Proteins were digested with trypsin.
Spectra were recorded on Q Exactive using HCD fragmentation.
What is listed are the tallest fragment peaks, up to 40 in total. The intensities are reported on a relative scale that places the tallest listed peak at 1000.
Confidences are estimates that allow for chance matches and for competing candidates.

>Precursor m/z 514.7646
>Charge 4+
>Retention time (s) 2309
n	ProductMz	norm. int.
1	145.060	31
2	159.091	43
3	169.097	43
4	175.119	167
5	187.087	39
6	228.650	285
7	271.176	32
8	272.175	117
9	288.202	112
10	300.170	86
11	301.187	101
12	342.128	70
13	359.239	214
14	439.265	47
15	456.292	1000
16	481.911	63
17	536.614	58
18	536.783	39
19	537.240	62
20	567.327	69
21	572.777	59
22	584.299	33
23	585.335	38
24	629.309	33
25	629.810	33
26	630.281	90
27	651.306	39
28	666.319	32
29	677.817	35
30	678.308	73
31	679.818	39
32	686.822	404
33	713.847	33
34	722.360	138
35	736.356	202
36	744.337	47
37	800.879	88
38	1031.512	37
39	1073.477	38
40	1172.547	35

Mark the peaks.
W immonium 159.091; internal PA 169.097; y1 175.119; y4++ 228.650; y2-NH3 271.176; a2 272.175; y2 288.202; b2 300.170; internal PED 342.128; y3 359.239; y4-NH3 439.265; y4 456.292; y5-H2O 567.327; y5 585.335; b9++ 629.309; b9++ M+1 629.810; b10-H2O++ 677.817; b10-NH3++ 678.308; b10++ 686.822; b11++ 736.356; b12++ 800.879; b7 1031.512

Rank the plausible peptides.
LWNTK(gg)HHPEDVEPALR
Assignment confidence: 0.99

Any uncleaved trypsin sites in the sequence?
No missed sites.

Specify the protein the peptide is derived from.
Aldo-keto reductase family 1 member A1 (Akr1a1, Q9JII6), residues 81 to 96; number of other genes with the same peptide: 1.

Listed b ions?
b2, b7, b9, b10, b11 and b12.